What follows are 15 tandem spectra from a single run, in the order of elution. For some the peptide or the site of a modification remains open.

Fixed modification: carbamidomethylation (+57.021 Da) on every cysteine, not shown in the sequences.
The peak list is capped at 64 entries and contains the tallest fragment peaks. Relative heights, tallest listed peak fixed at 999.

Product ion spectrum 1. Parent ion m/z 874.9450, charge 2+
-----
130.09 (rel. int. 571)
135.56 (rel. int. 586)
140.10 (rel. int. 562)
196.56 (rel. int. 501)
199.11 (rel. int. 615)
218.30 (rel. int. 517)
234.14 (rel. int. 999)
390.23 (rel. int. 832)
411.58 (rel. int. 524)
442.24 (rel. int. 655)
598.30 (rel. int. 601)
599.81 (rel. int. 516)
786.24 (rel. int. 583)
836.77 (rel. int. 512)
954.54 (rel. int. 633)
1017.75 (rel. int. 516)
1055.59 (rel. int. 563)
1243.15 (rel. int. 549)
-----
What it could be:
1) TAESGFTTHSQVLGVSK [highly likely, 90%]
Elemental formula: C75H121N21O27
Calculated monoisotopic mass: 1747.8741 Da
Mass error: +0.8 ppm
Intensity explained: 33%
Bonds covered: 4 of 16
Protein's organism: Sparus aurata
Observed mass: 1747.875 Da
Order taken from the database: T1-T7, H9-L13, G14-V15, S16-K17
What each peak is: y1-NH3 130.09, y2 234.14, y4 390.23, y9 954.54, y10 1055.59

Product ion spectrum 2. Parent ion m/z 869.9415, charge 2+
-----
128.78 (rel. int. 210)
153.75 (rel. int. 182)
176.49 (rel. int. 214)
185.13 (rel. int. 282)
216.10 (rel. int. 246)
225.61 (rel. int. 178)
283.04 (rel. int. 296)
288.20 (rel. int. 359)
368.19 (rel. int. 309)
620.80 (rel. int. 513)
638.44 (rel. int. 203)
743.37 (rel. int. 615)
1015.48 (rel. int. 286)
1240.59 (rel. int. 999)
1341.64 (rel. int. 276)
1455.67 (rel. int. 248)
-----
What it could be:
1) IAVNTPQGSQPQDDLR [highly likely, 90%]
Elemental formula: C72H119N23O27
Calculated monoisotopic mass: 1737.8646 Da
Mass error: +2.2 ppm
Intensity explained: 71%
Bonds covered: 7 of 15
Protein's organism: Sparus aurata
Observed mass: 1737.868 Da
Order taken from the database: I1-A2, P6-Q7, G8-Q10, P11-D14, L15-R16
What each peak is: b2 185.13, internal NT 216.10, y2 288.20, y11 2+ 620.80, y6 743.37, y9 1015.48, y11 1240.59, y12 1341.64, y13 1455.67

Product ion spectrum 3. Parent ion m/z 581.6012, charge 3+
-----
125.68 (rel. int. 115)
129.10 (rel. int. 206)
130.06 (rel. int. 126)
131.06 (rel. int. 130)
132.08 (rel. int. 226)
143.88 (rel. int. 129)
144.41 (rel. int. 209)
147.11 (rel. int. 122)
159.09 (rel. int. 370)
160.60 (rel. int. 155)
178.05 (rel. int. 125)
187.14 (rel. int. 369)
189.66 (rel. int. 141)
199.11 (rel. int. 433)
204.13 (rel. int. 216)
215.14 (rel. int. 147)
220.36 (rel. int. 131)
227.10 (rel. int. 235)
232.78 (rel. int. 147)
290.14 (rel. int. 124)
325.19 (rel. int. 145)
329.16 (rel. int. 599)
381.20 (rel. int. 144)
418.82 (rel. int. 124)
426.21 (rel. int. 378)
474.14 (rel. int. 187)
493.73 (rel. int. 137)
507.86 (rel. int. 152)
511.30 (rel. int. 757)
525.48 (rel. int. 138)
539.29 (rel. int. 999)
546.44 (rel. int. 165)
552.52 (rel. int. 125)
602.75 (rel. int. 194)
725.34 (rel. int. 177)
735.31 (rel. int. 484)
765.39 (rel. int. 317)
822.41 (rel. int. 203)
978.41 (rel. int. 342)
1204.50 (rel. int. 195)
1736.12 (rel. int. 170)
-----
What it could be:
1) RGDPIPEGWGCDAQGK [almost certain, 99%]
Elemental formula: C73H111N23O25S
Calculated monoisotopic mass: 1741.7842 Da
Mass error: -1.4 ppm
Intensity explained: 61%
Bonds covered: 8 of 15
Protein's organism: Sparus aurata
Observed mass: 1741.782 Da
Order taken from the database: R1-D3, P6-E7, G10-Q14
What each peak is: y1-H2O 129.10, y1 147.11, immonium W 159.09, internal PE-CO 199.11, y2 204.13, internal PE 227.10, b3 329.16, b4 426.21, a5 511.30, b5 539.29, y11 2+ 602.75, y7 735.31, b7 765.39, b8 822.41, y9 978.41, y11 1204.50

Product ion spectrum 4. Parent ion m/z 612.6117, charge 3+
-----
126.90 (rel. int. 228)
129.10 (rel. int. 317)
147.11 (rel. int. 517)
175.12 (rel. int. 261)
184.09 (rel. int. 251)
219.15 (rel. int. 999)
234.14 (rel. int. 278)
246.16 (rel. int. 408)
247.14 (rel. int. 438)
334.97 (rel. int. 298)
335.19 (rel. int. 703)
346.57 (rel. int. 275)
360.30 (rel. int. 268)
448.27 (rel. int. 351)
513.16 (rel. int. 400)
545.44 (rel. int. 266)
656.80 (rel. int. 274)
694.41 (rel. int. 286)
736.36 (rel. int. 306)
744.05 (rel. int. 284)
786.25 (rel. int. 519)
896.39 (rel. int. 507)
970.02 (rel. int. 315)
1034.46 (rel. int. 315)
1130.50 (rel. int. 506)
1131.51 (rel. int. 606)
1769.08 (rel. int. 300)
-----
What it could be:
1) FVEGICPHCTYPEAR [highly likely, 90%]
Elemental formula: C80H118N22O24S2
Calculated monoisotopic mass: 1834.8131 Da
Mass error: +0.1 ppm
Intensity explained: 38%
Bonds covered: 6 of 14
Protein's organism: Sparus aurata
Observed mass: 1834.813 Da
Order taken from the database: F1-V2, E3-C6, P7-H8, T10-E13
What each peak is: y1 175.12, a2 219.15, y2 246.16, b2 247.14, y6 736.36, y7 896.39, y9 1130.50, y9 isotope 1131.51

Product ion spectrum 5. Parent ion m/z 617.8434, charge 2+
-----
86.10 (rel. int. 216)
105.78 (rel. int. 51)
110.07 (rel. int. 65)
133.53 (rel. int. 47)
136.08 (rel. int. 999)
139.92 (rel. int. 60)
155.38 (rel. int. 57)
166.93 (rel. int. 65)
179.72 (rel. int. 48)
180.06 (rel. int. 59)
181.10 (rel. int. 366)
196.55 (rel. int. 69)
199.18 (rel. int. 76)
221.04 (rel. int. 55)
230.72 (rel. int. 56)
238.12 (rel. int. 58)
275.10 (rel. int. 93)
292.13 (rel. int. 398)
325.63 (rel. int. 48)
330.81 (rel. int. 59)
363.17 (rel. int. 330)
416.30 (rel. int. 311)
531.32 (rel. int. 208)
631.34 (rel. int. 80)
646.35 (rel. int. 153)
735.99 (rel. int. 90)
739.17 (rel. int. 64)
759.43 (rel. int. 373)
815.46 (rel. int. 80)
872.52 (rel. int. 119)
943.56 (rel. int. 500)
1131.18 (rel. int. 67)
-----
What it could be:
1) YQAILDDLRK [almost certain, 99%]
Elemental formula: C55H91N15O17
Calculated monoisotopic mass: 1233.6717 Da
Mass error: +0.4 ppm
Intensity explained: 70%
Bonds covered: 6 of 9
Protein's organism: Sparus aurata
Observed mass: 1233.672 Da
Order taken from the database: Y1-Q2, L8-K10
What each peak is: immonium L/I 86.10, immonium Y 136.08, b2-NH3 275.10, b2 292.13, b3 363.17, y3 416.30, y4 531.32, y5 646.35, y6 759.43, y7 872.52, y8 943.56

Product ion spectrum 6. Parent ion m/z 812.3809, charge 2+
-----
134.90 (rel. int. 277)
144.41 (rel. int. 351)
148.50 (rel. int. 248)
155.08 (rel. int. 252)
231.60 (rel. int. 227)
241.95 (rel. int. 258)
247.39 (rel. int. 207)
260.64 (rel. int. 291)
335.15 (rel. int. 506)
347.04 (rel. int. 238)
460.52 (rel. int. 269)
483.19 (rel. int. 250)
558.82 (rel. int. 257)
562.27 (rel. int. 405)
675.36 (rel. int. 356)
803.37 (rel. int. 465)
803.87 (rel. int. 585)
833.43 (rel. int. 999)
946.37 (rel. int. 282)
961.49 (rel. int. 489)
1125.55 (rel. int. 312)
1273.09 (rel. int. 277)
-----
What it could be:
1) QAGQDYQSALNICR [highly likely, 90%]
Elemental formula: C66H106N22O24S
Calculated monoisotopic mass: 1622.7471 Da
Mass error: +0.1 ppm
Intensity explained: 52%
Bonds covered: 5 of 13
Protein's organism: Sparus aurata
Observed mass: 1622.747 Da
Order taken from the database: Q1-Y6, S8-A9, N11-I12, C13-R14
What each peak is: y2 335.15, b5-NH3 483.19, y4 562.27, y5 675.36, parent-H2O 2+ 803.37, parent-H2O 2+ isotope 803.87, y7 833.43, y8 961.49

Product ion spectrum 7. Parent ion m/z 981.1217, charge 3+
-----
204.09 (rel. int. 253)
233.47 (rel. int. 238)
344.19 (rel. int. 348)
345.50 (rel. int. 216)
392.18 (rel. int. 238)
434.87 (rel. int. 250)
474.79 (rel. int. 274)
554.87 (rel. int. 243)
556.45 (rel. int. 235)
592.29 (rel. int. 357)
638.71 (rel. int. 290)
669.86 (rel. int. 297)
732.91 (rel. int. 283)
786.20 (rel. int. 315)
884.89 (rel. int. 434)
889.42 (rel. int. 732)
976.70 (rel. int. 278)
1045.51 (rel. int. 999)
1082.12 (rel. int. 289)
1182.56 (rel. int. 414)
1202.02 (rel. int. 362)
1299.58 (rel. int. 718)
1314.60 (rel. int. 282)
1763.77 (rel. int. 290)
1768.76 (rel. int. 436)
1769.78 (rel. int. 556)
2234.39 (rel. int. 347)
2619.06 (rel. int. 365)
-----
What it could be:
1) TGGKPVAASMCIGPEGDMHGVSPAECAVR [about even, 60%]
Observed mass: 2940.343 Da
What each peak is: b4 344.19, y17 2+ 884.89, y8 889.42, y10 1045.51, y11 1182.56, y25 2+ 1299.58, y17 1768.76

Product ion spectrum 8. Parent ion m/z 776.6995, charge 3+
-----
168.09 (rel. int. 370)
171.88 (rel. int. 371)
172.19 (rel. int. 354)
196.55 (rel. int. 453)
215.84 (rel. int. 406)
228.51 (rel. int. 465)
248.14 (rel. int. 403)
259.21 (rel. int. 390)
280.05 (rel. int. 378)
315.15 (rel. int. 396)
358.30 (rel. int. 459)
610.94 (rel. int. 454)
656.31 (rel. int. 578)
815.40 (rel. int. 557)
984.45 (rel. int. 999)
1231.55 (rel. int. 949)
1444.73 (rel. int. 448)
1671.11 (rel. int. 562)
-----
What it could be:
1) RWELTEEGTEIAEQGSHEAR [about even, 60%]
Observed mass: 2327.077 Da
What each peak is: y6 656.31, b6 815.40, y9 984.45, b10 1231.55

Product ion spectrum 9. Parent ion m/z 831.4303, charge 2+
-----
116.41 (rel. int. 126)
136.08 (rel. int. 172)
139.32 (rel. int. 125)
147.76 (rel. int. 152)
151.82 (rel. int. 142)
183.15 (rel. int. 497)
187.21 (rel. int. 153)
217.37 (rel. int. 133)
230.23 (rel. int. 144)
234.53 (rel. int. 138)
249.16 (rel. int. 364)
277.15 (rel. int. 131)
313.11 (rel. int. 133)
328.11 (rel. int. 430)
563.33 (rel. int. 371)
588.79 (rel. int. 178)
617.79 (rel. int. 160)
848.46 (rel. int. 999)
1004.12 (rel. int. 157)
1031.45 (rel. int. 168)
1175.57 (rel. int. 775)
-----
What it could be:
1) IYPLPDDPSTPPPPR [highly likely, 90%]
Elemental formula: C77H116N18O23
Calculated monoisotopic mass: 1660.8461 Da
Mass error: -0.0 ppm
Intensity explained: 57%
Bonds covered: 4 of 14
Protein's organism: Sparus aurata
Observed mass: 1660.846 Da
Order taken from the database: I1-Y2, P3-L4, P5-D7, P8-T10, P11-R15
What each peak is: immonium Y 136.08, a2 249.16, b2 277.15, internal PDD 328.11, y5 563.33, y8 848.46, y11 1175.57

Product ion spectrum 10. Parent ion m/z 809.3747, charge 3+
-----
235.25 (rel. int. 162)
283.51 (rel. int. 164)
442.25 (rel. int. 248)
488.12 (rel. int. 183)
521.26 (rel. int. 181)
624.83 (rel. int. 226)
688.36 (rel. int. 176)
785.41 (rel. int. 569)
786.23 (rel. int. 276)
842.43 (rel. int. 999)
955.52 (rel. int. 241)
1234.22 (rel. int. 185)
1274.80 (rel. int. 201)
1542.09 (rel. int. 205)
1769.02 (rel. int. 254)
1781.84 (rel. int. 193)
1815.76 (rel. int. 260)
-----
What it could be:
1) SDFAQACADAGVMFIGPSPETVR [about even, 60%]
Observed mass: 2425.102 Da
What each peak is: y6 688.36, y7 785.41, y8 842.43, y9 955.52

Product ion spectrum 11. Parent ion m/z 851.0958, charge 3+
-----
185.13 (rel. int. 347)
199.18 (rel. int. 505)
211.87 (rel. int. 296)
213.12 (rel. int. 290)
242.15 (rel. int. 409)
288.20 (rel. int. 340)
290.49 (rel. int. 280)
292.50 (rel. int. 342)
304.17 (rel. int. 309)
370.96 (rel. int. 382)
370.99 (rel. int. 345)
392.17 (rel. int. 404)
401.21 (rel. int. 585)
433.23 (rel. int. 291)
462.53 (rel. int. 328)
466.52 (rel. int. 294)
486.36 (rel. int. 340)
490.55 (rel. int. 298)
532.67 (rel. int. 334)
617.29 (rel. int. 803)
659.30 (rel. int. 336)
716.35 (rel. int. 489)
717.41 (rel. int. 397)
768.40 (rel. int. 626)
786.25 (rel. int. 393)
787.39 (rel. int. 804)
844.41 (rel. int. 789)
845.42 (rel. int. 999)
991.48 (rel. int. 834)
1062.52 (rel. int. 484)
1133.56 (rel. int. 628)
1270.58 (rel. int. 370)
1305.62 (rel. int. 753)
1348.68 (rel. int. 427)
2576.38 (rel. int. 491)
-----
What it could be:
1) VANILRDDCTFLAAFGAVSEPER [highly likely, 90%]
Elemental formula: C111H175N31O36S
Calculated monoisotopic mass: 2550.2537 Da
Mass error: +4.7 ppm
Intensity explained: 46%
Bonds covered: 9 of 22
Protein's organism: Sparus aurata
Observed mass: 2550.266 Da
Order taken from the database: V1-F11, S19-E20, P21-R23
What each peak is: internal LA 185.13, y3 401.21, y5 617.29, y6 716.35, y7 787.39, y8 844.41, parent-NH3 3+ 845.42, y9 991.48, y10 1062.52, y11 1133.56, b11 1305.62

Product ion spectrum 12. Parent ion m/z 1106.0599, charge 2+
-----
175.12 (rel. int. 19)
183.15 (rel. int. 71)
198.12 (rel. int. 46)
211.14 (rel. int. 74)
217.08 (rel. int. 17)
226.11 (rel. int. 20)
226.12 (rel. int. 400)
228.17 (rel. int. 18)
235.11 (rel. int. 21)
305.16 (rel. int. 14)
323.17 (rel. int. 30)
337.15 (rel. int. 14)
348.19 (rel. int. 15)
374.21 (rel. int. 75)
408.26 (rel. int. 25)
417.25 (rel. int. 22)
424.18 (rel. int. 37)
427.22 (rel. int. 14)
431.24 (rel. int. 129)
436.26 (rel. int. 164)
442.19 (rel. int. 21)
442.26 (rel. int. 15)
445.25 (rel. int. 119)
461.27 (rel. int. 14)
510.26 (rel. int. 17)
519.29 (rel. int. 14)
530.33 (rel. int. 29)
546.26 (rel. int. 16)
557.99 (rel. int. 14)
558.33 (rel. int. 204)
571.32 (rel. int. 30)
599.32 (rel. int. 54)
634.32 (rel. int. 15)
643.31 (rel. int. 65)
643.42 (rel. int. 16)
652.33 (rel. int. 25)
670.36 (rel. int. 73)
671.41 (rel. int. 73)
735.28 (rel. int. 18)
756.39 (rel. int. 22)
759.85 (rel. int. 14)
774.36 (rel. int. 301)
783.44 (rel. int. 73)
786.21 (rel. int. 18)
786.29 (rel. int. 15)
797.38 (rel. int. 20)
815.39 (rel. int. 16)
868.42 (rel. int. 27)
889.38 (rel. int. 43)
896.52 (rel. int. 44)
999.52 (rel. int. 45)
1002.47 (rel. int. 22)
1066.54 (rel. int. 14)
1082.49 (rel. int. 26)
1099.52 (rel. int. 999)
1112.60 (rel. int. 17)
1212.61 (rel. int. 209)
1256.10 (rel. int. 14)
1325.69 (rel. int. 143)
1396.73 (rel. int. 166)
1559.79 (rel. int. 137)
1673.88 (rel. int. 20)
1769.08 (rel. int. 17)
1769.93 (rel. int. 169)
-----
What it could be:
1) SEPQPIYALIPLDMPDANAR [almost certain, 99%]
Elemental formula: C98H155N25O31S
Calculated monoisotopic mass: 2210.1042 Da
Mass error: +0.5 ppm
Intensity explained: 89%
Bonds covered: 14 of 19
Protein's organism: Sparus aurata
Observed mass: 2210.105 Da
Order taken from the database: S1-E2, P3-Q4, P5-I6, A17-A19
What each peak is: y1 175.12, internal PI-CO 183.15, internal PQ-CO 198.12, internal PI 211.14, b2 217.08, internal PQ 226.12, internal YA 235.11, internal PQP 323.17, internal IYA 348.19, internal PIY 374.21, b4-H2O 424.18, y4 431.24, internal PQPI 436.26, b4 442.19, internal PIYA 445.25, internal IYAL 461.27, y5 546.26, internal PIYAL 558.33, internal PQPIY 599.32, b6-H2O 634.32, y6 643.31, b6 652.33, internal PQPIYA 670.36, internal PIYALI 671.41, y7 774.36, b7-H2O 797.38, b7 815.39, b8-H2O 868.42, y8 889.38, b9 999.52, y9 1002.47, y10-NH3 1082.49, y10 1099.52, b10 1112.60, y11 1212.61, y12 1325.69, y13 1396.73, y14 1559.79, y16 1769.93

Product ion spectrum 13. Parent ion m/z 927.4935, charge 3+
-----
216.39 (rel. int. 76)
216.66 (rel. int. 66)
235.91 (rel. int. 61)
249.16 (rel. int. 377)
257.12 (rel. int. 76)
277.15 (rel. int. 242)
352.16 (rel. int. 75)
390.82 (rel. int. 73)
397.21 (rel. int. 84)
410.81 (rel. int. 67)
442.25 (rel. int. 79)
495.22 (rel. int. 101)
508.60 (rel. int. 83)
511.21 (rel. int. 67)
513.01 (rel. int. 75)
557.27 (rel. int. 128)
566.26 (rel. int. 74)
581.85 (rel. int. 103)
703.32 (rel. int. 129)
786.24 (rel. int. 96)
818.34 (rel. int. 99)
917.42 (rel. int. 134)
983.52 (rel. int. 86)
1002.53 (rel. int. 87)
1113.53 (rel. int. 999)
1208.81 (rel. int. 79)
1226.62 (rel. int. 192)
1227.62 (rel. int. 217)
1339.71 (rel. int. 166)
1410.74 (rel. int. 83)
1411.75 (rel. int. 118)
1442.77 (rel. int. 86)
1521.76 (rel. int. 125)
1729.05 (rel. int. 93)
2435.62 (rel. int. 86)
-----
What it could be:
1) LYTGGPIADILQQALLPVVDHATCSK [highly likely, 90%]
Elemental formula: C124H202N32O38S
Calculated monoisotopic mass: 2779.4579 Da
Mass error: +0.3 ppm
Intensity explained: 73%
Bonds covered: 10 of 25
Protein's organism: Sparus aurata
Observed mass: 2779.459 Da
Order taken from the database: L1-Y2, T3-Q13, P17-V18, T23-K26
What each peak is: a2 249.16, internal QQ 257.12, b2 277.15, y6 2+ 352.16, internal PIAD 397.21, y4 495.22, y10 2+ 557.27, y5 566.26, y6 703.32, y7 818.34, y8 917.42, b10-H2O 983.52, y10 1113.53, y11 1226.62, y11 isotope 1227.62, y12 1339.71, y13 1410.74, y13 isotope 1411.75, y14-NH3 1521.76

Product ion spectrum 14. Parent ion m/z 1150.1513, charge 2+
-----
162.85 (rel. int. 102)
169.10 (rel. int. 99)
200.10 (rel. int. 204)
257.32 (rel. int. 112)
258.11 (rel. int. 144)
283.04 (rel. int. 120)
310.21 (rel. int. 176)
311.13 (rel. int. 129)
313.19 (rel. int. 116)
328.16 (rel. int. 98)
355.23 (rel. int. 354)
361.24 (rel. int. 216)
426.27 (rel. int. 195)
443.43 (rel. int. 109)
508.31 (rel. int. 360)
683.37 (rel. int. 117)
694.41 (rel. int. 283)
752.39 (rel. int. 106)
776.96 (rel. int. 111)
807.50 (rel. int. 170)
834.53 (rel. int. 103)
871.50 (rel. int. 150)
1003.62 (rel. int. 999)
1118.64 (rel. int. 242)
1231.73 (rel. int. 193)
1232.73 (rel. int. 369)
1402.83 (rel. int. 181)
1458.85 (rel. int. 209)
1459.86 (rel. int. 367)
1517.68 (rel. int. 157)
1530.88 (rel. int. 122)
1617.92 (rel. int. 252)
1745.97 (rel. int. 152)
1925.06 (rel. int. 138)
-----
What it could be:
1) LLQAQESAGGILDPVLSVFLTK [almost certain, 99%]
Elemental formula: C105H175N25O32
Calculated monoisotopic mass: 2298.2835 Da
Mass error: +2.0 ppm
Intensity explained: 68%
Bonds covered: 12 of 21
Protein's organism: Sparus aurata
Observed mass: 2298.288 Da
Order taken from the database: L1-Q3, S7-A8, G9-I11, P14-V15, S17-V18, L20-K22
What each peak is: internal QA 200.10, internal QE 258.11, internal PVL 310.21, internal LQA 313.19, internal QAQ 328.16, b3 355.23, y3 361.24, b4 426.27, y4 508.31, b6 683.37, y6 694.41, b7-H2O 752.39, y7 807.50, y9 1003.62, y10 1118.64, y11 1231.73, y14 1458.85, y14 isotope 1459.86, y17 1745.97

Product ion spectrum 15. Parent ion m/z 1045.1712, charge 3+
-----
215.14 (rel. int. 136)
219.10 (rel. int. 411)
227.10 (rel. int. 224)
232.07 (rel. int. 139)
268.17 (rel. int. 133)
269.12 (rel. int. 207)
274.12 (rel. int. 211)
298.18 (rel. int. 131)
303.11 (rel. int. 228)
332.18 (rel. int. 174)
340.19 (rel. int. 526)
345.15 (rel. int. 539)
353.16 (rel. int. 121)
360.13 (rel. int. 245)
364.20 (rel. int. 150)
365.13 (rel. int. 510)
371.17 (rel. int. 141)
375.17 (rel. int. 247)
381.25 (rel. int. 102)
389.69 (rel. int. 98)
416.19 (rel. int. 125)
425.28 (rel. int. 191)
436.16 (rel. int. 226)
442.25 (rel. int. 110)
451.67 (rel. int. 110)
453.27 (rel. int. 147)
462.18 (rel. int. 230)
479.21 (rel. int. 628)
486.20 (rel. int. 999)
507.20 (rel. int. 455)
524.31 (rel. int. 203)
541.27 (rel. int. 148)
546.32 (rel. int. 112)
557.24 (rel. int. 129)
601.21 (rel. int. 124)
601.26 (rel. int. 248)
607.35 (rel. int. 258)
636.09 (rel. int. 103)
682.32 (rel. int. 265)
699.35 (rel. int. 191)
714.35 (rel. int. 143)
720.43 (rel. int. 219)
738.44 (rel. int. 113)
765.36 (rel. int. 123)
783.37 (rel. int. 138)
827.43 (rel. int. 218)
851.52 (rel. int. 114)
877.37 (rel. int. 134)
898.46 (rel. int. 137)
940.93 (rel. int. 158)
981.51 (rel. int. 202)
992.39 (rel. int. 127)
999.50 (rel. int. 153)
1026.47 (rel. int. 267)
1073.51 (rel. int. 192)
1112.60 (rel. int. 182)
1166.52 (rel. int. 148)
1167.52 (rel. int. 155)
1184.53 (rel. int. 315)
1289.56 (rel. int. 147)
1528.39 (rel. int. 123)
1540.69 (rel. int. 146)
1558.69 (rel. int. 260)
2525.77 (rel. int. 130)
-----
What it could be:
1) GFCAAPSWDPVTGWGTPNYPELLATLLAE [highly likely, 90%]
Elemental formula: C145H209N33O43S
Calculated monoisotopic mass: 3132.4903 Da
Mass error: +0.5 ppm
Intensity explained: 21%
Bonds covered: 9 of 28
Protein's organism: Sparus aurata
Observed mass: 3132.492 Da
Order taken from the database: G1-C3, P6-W8, P10-T12, G13-A24, T25-L26, A28-E29
What each peak is: y2 219.10, y3 332.18, b3 365.13, b4 436.16, a5 479.21, b5 507.20, y5 546.32, b8 877.37, b9 992.39, b12 1289.56

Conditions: The analysed material came from Sparus aurata. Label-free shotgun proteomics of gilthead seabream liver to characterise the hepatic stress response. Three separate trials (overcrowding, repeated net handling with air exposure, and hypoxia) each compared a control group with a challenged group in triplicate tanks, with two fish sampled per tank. Digestion: trypsin. What were the spectra measured on? Q Exactive.